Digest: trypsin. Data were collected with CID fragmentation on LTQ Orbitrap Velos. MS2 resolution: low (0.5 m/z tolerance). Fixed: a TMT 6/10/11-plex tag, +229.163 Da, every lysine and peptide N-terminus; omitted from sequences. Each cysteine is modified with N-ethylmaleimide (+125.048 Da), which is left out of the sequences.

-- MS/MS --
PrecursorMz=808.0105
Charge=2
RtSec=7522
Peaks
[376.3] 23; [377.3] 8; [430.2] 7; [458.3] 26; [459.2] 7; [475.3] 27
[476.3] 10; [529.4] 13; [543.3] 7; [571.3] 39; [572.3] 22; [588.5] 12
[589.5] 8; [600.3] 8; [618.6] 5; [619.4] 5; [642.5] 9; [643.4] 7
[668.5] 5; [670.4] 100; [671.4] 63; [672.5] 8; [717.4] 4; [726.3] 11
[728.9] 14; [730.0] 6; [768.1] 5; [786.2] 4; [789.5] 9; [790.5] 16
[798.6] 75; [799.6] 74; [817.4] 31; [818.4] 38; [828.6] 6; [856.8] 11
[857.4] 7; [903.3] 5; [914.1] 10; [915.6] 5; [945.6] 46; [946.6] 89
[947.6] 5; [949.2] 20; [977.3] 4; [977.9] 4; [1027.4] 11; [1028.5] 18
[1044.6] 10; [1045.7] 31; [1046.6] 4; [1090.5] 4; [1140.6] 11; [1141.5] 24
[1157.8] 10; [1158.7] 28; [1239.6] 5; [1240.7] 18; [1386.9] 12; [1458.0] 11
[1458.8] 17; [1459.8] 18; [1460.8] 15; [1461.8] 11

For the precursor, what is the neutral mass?
The m/z less the proton mass (1.00728), all multiplied by 2, is 1614.006 Da.

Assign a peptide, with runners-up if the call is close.
CLVFPLIVK
Estimated probability: 99%

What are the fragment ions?
y1: 376.3
y1 isotope: 377.3
a1: 430.2
b1: 458.3
b1 isotope: 459.2
y2: 475.3
y2 isotope: 476.3
a2: 543.3
b2: 571.3
y3: 588.5
a3: 642.5
b3: 670.4
a4: 789.5
y5: 798.6
b4: 817.4
y6: 945.6
y7: 1044.6
b7: 1140.6
y8: 1157.8
b8: 1239.6

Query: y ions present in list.
y1, y2, y3, y5, y6, y7 and y8.